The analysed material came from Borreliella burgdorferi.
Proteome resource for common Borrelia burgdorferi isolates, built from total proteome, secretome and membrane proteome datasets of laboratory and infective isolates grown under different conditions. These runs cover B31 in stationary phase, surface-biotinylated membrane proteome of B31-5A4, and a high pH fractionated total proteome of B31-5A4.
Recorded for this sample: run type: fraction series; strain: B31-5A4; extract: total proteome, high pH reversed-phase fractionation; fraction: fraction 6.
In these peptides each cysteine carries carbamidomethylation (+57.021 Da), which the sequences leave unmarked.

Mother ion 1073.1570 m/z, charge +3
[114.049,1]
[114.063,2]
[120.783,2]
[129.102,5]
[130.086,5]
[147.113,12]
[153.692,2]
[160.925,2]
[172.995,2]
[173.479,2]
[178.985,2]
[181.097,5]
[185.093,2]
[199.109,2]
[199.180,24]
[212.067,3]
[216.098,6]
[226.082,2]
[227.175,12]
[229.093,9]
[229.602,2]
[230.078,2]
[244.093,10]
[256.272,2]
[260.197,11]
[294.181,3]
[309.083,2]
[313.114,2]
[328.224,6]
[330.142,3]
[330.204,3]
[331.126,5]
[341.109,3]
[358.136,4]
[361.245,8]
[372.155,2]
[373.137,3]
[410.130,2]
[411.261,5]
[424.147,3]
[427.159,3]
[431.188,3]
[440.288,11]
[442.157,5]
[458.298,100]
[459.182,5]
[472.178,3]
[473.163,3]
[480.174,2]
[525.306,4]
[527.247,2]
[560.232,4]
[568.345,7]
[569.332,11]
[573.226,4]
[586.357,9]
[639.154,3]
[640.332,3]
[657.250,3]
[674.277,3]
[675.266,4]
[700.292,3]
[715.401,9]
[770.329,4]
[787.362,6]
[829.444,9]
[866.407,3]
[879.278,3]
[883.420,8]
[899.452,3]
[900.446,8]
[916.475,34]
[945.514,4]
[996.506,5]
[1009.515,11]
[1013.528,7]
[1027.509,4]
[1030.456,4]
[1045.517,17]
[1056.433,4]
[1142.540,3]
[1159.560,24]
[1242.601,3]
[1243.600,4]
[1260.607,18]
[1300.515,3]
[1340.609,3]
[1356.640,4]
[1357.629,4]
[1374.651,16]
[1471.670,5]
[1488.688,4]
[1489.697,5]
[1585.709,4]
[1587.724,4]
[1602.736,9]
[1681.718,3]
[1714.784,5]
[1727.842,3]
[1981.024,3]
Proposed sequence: no confident match
Neutral mass: 3216.449 Da